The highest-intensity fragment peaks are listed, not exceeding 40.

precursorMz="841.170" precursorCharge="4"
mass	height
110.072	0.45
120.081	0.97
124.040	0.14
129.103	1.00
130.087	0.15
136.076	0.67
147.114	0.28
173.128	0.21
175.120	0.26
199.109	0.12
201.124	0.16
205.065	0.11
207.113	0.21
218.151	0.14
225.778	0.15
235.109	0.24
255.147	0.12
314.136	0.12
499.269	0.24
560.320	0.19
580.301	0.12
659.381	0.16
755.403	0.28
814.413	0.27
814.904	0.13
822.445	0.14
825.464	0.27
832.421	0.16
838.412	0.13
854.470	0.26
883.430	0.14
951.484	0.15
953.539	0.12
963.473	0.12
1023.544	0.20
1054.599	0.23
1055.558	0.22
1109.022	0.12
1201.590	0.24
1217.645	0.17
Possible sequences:
1) FSIN(deam)GKPIYHFMGTSTFSQYTVVHDVSVAK (0.70)
2) FSINGKPIYHFMGTSTFSQYTVVHDVSVAK via the M+1 peak (0.05)
The 1 Da shift has two readings: isotope or deamidation.
Fragment matches for the leading candidate:
immonium H	110.072
immonium F	120.081
y1-H2O	129.103
y1-NH3	130.087
immonium Y	136.076
y1	147.114
y2-NH3	201.124
a2	207.113
y2	218.151
b2	235.109
y7	755.403
y15-NH3^2+	832.421
y8	854.470
b16-NH3^2+	883.430
y9	953.539
y18^2+	963.473
y10	1054.599
y11	1217.645

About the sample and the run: Proteolysis was carried out with trypsin. Ion dissociation was performed by HCD.